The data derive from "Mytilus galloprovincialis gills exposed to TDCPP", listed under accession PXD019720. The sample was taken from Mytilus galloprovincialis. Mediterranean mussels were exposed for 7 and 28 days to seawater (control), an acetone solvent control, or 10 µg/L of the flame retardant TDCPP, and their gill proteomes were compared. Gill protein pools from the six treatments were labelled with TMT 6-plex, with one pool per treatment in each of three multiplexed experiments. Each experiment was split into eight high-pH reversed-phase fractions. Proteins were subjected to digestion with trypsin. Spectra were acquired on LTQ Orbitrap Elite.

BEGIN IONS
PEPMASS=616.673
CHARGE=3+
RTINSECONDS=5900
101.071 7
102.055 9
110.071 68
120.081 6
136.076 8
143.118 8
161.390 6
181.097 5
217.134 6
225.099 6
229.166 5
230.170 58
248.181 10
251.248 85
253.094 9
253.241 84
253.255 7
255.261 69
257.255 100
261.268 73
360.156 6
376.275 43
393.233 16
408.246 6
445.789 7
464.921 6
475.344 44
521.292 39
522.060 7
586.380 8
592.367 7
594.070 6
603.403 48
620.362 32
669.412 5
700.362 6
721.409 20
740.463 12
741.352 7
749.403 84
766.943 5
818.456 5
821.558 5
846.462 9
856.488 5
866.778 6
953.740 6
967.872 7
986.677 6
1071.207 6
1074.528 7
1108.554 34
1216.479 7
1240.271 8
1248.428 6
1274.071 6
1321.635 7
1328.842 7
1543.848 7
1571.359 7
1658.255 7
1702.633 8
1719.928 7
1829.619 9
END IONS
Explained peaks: 101.071 is imm Q, 102.055 is imm E, 110.071 is imm H, 120.081 is imm F, 136.076 is imm Y, 230.170 is intact tag, 360.156 is int. PFD, 376.275 is y1, 393.233 is b1, 475.344 is y2, 521.292 is b2, 586.380 is y3-NH3, 592.367 is a3, 603.403 is y3, 620.362 is b3, 721.409 is a4, 740.463 is y4, 749.403 is b4, 818.456 is a5, 846.462 is b5, 1108.554 is b7
Possible peptides:
- (tmt)-YQVEPFDHQVK(tmt), probability 0.99
Mods: a TMT 6/10/11-plex tag on the N-terminus and a TMT 6/10/11-plex tag on K11
Elemental formula: C80[13C]8H132N18[15N]2O23
Calculated mass: 1846.9983 Da
Intensity explained: 46%
Bond coverage: 9 of 10
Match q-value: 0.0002
Protein match: Multifunctional fusion protein (MGAL_10B087432, A0A8B6HF71)
Neutral mass: 1846.997 Da